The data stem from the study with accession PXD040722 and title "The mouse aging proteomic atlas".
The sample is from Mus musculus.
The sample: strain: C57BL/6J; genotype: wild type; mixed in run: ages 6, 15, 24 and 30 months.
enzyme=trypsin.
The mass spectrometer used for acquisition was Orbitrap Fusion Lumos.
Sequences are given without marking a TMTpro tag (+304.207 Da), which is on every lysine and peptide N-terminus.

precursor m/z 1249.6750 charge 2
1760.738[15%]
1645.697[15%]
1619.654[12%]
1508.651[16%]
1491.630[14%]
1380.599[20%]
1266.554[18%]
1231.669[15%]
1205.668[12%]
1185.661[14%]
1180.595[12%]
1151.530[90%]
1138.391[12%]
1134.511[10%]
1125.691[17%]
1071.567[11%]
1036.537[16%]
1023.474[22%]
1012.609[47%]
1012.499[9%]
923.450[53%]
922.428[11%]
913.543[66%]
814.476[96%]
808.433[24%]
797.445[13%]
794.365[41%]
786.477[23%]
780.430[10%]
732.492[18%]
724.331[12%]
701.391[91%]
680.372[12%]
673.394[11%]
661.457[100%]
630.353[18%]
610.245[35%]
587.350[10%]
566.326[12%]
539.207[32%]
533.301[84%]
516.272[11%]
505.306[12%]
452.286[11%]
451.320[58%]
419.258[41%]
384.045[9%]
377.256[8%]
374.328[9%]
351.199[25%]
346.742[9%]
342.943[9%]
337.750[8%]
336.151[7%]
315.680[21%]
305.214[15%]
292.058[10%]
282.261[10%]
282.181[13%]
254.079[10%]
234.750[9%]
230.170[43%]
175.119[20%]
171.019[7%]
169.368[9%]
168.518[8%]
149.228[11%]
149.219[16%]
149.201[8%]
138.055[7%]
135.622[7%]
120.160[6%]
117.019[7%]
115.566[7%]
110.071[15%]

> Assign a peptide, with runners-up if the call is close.
1) FNNGADLSGITEENAPLK: 0.99

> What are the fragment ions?
y_3 = 661.457, y_1 = 451.320, b_6 = 923.450, b_5 = 808.433, y_4 = 732.492, b_7 = 1036.537, whole tag = 305.214, int(APL) = 282.181, b_9 = 1180.595, y_8 = 1205.668, b_2 = 566.326, b_3 = 680.372, b_1 = 452.286, a_5 = 780.430

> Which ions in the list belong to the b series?
b1, b2, b3, b5, b6, b7 and b9.

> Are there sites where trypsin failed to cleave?
The peptide contains none.